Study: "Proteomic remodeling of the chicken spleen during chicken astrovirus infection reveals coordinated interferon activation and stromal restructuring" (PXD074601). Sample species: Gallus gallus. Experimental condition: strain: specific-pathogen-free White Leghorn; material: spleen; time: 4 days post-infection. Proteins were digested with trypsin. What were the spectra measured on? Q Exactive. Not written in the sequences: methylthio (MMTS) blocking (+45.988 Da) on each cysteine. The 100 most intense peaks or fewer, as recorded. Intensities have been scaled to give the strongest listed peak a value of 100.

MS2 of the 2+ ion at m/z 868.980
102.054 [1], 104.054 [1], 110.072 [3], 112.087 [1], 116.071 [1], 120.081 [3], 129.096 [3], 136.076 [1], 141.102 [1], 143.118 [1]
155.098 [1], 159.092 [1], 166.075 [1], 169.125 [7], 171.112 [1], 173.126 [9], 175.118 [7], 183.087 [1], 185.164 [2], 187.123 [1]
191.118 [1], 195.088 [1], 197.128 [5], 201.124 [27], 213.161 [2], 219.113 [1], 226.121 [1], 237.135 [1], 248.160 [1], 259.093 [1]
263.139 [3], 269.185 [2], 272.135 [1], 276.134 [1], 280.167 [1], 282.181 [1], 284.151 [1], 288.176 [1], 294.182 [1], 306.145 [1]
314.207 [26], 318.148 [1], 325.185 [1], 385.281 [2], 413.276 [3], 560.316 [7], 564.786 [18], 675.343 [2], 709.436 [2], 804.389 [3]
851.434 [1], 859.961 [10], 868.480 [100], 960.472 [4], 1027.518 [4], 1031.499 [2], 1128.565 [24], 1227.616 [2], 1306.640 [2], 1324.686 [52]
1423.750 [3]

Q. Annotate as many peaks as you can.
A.
y1 +R	175.118
y5	560.316
y6 +D	675.343
y7 +E	804.389
y9 +GV	960.472
y11 +PA	1128.565
y11++	564.786
y13 +PV	1324.686
y14 +V	1423.750
b2 +TV	201.124
b3 +I	314.207
b4 +V	413.276
a2	173.126
a4	385.281
internal VI-CO	185.164
internal VP	197.128
internal VI	213.161
internal PAG	226.121
internal PVP	294.182
internal VPAG	325.185
Imm-E	102.054
Imm-R-NH3	112.087

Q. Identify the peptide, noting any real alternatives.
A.
  TVIVPVPAGVEDGQTVR 0.99

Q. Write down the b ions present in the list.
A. b2, b3 and b4.